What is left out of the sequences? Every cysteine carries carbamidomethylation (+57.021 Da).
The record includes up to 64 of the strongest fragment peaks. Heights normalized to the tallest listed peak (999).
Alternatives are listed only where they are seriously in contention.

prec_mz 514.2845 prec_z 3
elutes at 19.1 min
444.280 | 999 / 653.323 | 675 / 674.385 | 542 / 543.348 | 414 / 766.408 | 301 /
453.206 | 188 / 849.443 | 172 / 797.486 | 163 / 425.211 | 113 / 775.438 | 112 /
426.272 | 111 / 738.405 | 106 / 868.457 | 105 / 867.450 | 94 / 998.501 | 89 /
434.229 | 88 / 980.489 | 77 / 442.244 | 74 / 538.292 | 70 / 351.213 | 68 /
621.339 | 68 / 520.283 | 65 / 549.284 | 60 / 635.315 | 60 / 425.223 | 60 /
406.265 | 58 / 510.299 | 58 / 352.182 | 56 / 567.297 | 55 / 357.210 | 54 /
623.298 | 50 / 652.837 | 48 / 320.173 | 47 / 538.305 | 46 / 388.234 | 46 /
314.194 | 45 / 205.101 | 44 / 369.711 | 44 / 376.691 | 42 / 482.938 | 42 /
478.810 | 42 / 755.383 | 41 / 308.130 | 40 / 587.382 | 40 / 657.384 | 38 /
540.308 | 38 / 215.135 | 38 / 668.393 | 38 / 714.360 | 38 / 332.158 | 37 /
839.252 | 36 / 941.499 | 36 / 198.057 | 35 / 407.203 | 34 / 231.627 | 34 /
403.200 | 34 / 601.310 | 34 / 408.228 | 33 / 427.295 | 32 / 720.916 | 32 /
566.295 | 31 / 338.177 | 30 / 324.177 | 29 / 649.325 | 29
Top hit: SLHSIDLTMVPSIK, secure
PTMs: none
Bond coverage: 8 of 13
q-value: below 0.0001
Protein match: MAP-homologous protein 1 (MHP1, P43638)
Location: 751-764
Residues the ladder does not order: S1-H3, P11-K14
Ion assignments: [(320.173, "b3-H2O"), (338.177, "b3"), (407.203, "b4-H2O"), (425.211, "b4"), (425.223, "b8-H2O^2"), (426.272, "y4-H2O"), (434.229, "b8^2"), (444.280, "y4"), (453.206, "int. HSID"), (510.299, "a5"), (520.283, "b5-H2O"), (538.305, "b5"), (543.348, "y5"), (549.284, "b10^2"), (635.315, "b6-H2O"), (653.323, "b6"), (674.385, "y6"), (766.408, "b7"), (775.438, "y7"), (849.443, "b8-H2O"), (867.450, "b8"), (868.457, "b8 13C"), (980.489, "b9-H2O"), (998.501, "b9")]

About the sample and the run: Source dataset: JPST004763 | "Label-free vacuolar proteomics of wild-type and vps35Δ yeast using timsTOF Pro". Biological source: Saccharomyces cerevisiae. Sample conditions: strain: BY4741; material: isolated vacuoles; genotype: vps35 deletion; time: stationary phase. Enzyme used for proteolysis: trypsin. Tandem mass spectra were obtained on timsTOF Pro.